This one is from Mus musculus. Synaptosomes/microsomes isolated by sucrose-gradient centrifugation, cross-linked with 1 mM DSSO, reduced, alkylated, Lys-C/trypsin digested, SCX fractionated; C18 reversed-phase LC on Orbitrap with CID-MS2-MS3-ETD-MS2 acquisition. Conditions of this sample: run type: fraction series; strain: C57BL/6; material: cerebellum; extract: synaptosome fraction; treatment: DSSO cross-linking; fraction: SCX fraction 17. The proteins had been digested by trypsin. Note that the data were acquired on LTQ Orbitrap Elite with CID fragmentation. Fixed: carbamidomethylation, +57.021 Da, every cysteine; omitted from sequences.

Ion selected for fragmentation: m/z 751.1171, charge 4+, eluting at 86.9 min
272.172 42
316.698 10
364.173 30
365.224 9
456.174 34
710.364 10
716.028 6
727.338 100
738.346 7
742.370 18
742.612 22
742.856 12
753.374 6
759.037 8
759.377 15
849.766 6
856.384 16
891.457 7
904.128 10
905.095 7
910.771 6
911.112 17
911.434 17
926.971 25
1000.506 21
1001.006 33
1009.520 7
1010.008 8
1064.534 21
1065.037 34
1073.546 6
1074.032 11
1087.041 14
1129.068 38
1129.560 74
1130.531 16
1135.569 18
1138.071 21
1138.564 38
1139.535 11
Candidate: EYYTQLEGGRVPVHAVAFQEPENDPR, weak
Observed mass: 3000.439 Da
Peaks accounted for:
mz,ion
272.172,y2
727.338,y6
364.173,y6++
856.384,y7
456.174,b3
1009.520,b18++
1073.546,b19++
716.028,b19+++
1138.071,b20++
759.037,b20+++
910.771,b24+++
891.457,b16-H2O++
926.971,b17-H2O++
1000.506,b18-H2O++
1001.006,b18-NH3++
1064.534,b19-H2O++
1065.037,b19-NH3++
1129.068,b20-H2O++
1129.560,b20-NH3++
759.377,b20+++ isotope
911.112,b24+++ isotope
1138.564,b20++ isotope